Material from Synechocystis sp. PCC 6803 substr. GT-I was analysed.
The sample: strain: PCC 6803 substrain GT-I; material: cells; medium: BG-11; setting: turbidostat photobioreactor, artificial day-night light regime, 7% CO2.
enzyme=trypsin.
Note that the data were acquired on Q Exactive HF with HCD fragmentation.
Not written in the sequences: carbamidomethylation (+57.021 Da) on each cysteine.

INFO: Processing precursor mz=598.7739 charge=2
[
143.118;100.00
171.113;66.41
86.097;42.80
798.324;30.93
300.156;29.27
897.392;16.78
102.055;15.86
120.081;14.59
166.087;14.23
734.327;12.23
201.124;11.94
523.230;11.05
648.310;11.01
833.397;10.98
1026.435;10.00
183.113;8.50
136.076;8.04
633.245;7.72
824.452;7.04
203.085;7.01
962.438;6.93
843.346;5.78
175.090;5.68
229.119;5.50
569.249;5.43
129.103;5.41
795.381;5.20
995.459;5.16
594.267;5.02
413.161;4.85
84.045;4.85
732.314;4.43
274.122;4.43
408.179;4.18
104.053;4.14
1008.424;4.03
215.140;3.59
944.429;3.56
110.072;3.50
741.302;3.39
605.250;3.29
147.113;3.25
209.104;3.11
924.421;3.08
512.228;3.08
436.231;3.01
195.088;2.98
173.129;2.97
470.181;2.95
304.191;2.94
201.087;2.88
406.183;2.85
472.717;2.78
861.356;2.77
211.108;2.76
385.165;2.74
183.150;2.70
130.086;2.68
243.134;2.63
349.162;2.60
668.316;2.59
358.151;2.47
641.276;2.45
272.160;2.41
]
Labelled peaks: [(84.045, "imm E-H2O"), (86.097, "imm L/I"), (102.055, "imm E"), (104.053, "imm M"), (110.072, "imm H"), (120.081, "imm F"), (136.076, "imm Y"), (143.118, "a2"), (166.087, "y1"), (171.113, "b2"), (195.088, "int HG"), (201.124, "int EV-CO"), (209.104, "int AH"), (211.108, "int EV-H2O"), (215.140, "int LE-CO"), (229.119, "int EV"), (243.134, "int LE"), (272.160, "a3"), (300.156, "b3"), (358.151, "int HGY"), (413.161, "int GM[Oxidation]AH"), (523.230, "y4"), (594.267, "y5"), (734.327, "y7-CH4SO"), (741.302, "y6"), (798.324, "y7"), (833.397, "y8-CH4SO"), (897.392, "y8"), (962.438, "y9-CH4SO"), (1008.424, "y9-H2O"), (1026.435, "y9")]
Top hit: GLEVGM[Oxidation]AHGYF 99%
Chemical formula: C54H77N13O16S
Species: Synechocystis sp.
Precursor neutral mass: 1195.533 Da
Peptide ends: one end was not made by the enzyme